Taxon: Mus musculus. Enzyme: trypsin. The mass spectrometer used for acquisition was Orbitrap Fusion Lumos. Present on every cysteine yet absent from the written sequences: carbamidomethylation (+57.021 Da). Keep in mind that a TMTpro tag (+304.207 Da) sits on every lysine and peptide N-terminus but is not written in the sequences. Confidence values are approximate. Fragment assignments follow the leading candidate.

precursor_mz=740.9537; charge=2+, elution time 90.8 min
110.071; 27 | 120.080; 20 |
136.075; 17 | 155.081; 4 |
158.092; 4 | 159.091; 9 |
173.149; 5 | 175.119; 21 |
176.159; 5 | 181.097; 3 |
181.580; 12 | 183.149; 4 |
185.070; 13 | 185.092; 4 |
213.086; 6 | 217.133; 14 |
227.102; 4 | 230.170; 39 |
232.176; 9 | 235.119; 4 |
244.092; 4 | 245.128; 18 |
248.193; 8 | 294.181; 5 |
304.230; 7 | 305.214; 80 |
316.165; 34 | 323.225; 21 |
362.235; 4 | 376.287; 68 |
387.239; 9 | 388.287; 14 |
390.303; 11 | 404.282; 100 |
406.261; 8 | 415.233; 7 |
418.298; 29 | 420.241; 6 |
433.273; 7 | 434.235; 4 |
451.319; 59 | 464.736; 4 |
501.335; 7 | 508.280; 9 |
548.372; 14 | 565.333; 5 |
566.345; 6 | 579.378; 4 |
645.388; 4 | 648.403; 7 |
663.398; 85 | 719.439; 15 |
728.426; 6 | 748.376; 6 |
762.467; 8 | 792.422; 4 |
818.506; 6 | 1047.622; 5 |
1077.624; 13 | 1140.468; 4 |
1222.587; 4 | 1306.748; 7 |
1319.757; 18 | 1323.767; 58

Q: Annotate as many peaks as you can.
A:
451.32	y1
566.35	y2
663.40	y3
762.47	y4
1077.62	y7
404.28	b1
501.34	b2
648.40	b3
719.44	b4
818.51	b5
645.39	y3-H2O
376.29	a1
316.17	internal PFA
415.23	internal PFAV
120.08	F immonium
305.21	cleaved tag

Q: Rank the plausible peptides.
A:
1. VPFAVPDK: almost certain, 99%

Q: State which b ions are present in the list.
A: b1, b2, b3, b4 and b5.

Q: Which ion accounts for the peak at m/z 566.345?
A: The peak at m/z 566.345 is the ion y2, which here means the last 2 residues (DK), charge 1+.

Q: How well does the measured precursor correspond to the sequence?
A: The calculated value is m/z 740.9546, and the resulting error is -1.2 ppm.

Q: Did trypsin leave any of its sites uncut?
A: None were missed.